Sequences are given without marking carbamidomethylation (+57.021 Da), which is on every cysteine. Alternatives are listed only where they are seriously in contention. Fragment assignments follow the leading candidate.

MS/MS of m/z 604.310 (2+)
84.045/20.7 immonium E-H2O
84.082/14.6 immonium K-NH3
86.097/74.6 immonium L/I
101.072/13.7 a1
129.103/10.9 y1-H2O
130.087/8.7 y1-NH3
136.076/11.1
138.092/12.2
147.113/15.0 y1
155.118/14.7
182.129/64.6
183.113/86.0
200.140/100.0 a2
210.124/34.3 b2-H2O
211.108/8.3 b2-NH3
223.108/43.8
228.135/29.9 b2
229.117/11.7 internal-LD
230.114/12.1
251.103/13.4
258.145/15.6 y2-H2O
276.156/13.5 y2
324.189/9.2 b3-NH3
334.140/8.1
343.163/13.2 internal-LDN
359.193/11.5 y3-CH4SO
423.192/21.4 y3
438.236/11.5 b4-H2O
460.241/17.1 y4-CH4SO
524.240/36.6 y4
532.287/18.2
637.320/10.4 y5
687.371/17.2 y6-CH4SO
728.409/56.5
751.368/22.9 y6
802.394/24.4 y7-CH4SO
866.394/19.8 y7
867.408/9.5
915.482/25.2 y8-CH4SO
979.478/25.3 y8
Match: QVLDNLTM(ox)EK via the M+1 peak, 0.90
Calculated monoisotopic mass: 1205.5962 Da
Cleavages seen: 8 of 9
Precursor neutral mass: 1206.605 Da (M+1 peak)

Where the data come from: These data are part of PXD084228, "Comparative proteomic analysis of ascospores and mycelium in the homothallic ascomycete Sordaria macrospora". Organism of origin: Sordaria macrospora. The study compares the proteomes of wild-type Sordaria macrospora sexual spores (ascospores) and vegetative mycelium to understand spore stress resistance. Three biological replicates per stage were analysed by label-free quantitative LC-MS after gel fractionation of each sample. Conditions of this sample: genotype: wild type; medium: SWG medium. The enzyme used for digestion was trypsin. The measurements used Q Exactive HF as the mass spectrometer and HCD for fragmentation.